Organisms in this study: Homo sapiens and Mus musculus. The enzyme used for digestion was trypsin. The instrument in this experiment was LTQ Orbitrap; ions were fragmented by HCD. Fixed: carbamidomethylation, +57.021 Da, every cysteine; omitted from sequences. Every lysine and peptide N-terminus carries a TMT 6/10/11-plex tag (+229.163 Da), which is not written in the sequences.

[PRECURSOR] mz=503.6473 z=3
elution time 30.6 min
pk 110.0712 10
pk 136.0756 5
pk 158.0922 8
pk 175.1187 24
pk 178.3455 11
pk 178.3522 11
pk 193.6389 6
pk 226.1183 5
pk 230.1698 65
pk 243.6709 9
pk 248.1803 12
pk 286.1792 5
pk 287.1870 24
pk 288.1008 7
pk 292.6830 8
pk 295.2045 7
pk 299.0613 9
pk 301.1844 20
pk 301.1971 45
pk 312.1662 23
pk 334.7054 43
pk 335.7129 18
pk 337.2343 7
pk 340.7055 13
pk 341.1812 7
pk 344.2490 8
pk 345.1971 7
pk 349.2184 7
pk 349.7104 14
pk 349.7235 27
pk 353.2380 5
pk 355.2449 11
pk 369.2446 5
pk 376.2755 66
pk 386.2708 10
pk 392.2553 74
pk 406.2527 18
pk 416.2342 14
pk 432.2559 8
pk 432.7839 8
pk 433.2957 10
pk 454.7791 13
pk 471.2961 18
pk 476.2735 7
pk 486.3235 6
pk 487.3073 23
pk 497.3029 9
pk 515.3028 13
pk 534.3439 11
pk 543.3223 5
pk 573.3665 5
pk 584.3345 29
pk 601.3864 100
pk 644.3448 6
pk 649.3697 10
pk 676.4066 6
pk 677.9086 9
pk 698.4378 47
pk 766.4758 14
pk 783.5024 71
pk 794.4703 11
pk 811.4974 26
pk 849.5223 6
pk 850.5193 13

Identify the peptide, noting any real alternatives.
RQSPLPPQK (secure)

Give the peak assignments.
193.64 -> b1(2+), 226.12 -> internal-PQ, 230.17 -> cleaved tag, 292.68 -> y3-NH3(2+), 301.18 -> b3(2+), 301.20 -> y3(2+), 340.71 -> b4-H2O(2+), 349.71 -> b4(2+), 349.72 -> y4(2+), 376.28 -> y1, 386.27 -> b1, 406.25 -> b5(2+), 454.78 -> b6(2+), 486.32 -> y2-H2O, 487.31 -> y2-NH3, 497.30 -> b2-NH3, 573.37 -> a3, 584.33 -> b3-NH3, 601.39 -> y3, 698.44 -> y4, 783.50 -> a5, 794.47 -> b5-NH3, 811.50 -> b5

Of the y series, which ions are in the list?
y1, y3 and y4.

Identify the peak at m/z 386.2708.
The peak at m/z 386.2708 belongs to b1, i.e. the first residue (R), charge 1+.

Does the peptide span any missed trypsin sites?
The count is 1, after R1.